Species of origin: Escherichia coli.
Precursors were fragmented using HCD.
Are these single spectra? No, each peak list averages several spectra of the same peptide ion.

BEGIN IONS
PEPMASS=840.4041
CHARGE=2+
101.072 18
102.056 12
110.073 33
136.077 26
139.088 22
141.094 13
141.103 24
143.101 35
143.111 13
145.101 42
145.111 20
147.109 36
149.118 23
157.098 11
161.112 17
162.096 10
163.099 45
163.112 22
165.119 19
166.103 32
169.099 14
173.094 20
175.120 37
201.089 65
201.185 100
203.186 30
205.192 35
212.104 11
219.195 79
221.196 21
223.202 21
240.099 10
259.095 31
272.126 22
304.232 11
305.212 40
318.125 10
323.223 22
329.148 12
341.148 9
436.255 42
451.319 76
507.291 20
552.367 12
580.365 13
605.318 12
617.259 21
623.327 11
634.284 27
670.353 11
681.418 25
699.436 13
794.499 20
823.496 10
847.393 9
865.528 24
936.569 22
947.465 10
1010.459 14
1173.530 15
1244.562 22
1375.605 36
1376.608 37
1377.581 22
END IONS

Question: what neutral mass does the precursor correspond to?
The expression (m/z − 1.00728) × 2 evaluates to 1678.794 Da.

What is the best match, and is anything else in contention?
[+304.2054]-MAYYNVPAMC[+57.0215]R (confidence 99%)

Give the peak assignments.
136.077 [imm. Y], 175.120 [y1], 305.212 [tag ion], 318.125 [y2-17], 436.255 [b1], 507.291 [b2], 617.259 [y5-17], 634.284 [y5], 670.353 [b3], 847.393 [y7], 947.465 [b5], 1010.459 [y8], 1173.530 [y9], 1244.562 [y10]

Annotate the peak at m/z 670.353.
m/z 670.353: b3, the first 3 residues (MAY), charge 1+.

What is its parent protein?
Cysteine desulfurase (sufS, P77444), residues 369 to 379.

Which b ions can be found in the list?
b1, b2, b3 and b5.

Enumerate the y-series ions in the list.
y1, y5, y7, y8, y9 and y10.